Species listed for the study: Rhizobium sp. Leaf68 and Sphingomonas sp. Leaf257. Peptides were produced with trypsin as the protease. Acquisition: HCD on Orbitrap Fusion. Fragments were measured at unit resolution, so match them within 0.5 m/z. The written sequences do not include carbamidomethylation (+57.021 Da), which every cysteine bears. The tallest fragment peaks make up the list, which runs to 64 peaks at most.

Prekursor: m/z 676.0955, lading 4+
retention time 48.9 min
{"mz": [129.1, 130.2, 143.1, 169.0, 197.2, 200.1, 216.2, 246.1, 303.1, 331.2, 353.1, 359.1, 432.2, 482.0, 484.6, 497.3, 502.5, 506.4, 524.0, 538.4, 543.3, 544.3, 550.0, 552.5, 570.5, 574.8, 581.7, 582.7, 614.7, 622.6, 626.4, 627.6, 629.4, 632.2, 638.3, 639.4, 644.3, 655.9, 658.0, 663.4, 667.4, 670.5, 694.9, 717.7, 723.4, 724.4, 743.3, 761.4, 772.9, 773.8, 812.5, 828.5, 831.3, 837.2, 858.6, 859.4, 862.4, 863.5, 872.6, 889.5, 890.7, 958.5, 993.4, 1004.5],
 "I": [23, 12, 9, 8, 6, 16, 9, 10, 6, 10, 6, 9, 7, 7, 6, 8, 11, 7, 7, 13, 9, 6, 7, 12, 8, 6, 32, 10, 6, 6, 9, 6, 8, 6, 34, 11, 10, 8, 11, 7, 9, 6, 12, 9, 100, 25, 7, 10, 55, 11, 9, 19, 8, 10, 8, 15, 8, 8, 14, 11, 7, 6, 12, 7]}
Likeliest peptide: SKPVSGSSEVAQVGIISAN(deam)GDREVGEK - 0.95
Calculated mass: 2700.3566 Da; Matched intensity: 49%; Backbone bonds with an ion: 13 of 26; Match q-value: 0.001
Interpreted peaks: 129.1 is y1-H2O; 216.2 is b2; 432.2 is y4; 538.4 is y10++ or b6-H2O; 543.3 is y5-H2O; 581.7 is y11++; 626.4 is b7-NH3; 638.3 is y12++; 694.9 is y13++; 723.4 is y14++; 761.4 is b16-H2O++; 772.9 is y15++; 837.2 is y16++; 859.4 is b9; 872.6 is y17++; 889.5 is y8; 958.5 is b10; 993.4 is b21++; 1004.5 is y9